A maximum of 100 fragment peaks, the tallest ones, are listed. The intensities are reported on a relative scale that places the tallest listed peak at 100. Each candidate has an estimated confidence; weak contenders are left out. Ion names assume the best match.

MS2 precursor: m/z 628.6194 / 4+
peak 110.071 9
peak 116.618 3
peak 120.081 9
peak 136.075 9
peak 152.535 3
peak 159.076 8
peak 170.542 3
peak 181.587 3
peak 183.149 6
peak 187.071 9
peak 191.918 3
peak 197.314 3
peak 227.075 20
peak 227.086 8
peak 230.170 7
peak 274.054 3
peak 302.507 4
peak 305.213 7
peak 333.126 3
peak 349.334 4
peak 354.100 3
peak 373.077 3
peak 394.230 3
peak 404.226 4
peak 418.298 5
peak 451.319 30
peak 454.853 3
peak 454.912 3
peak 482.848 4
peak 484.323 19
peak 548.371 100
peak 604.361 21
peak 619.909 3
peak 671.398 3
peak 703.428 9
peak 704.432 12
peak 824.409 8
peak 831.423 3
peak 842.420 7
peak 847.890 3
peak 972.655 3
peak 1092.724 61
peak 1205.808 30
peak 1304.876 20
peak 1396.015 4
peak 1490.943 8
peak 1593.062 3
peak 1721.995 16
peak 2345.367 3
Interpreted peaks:
159.076: int GE-CO
187.071: int GE
305.213: whole tag
418.298: b1
451.319: y1
548.371: y2
831.423: y13 2+
1092.724: b4
1205.808: b5
1304.876: b6
1490.943: b8
Putative peptide: [TMTpro]-IK[TMTpro]LELVGEDDAGDPK[TMTpro]
How sure: secure
Chemical formula: C93[13C]21H190N20[15N]6O35 | Theoretical neutral mass: 2510.4414 Da | Precursor mass error: +2.8 ppm | Explained intensity: 54% | Backbone bonds with an ion: 8 of 14 | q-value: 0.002 | Precursor neutral mass: 2510.448 Da | Stretches of unproven order: L3-E4, G7-E8, D9-D13

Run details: The enzyme used for digestion was trypsin. Measured on Orbitrap Exploris 480. The software merged each recognised isotope cluster into one peak at charge 1.